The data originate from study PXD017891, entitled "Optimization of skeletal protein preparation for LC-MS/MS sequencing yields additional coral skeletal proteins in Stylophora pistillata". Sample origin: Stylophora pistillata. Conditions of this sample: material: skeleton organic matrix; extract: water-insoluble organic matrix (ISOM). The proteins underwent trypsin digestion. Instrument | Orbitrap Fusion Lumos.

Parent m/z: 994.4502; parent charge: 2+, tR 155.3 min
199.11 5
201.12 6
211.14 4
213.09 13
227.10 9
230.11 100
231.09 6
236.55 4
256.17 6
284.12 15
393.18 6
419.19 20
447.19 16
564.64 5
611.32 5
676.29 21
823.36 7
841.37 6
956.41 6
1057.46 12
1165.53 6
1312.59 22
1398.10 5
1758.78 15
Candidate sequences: {"GVVTDDDKYTAFPEGYPN": 0.90}
PTMs: none; Monoisotopic mass: 1986.8847 Da; Precursor error: +0.6 ppm; Matched intensity: 77%; Bonds covered: 5 of 17; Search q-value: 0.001; Taxon: Stylophora pistillata; Peptide ends: one end was not made by the enzyme; Residues the ladder does not order: G1-V3, T4-A11, P13-G15, P17-N18
Peaks accounted for: y2 (230.11), b12 (1312.59), y6 (676.29), internal-PEGY (447.19), b16 (1758.78), internal-PEG (284.12), y2-NH3 (213.09), internal-PE (227.10), y7 (823.36), y3 (393.18), b3 (256.17), b11 (1165.53), internal-VT (201.12), internal-PE-CO (199.11)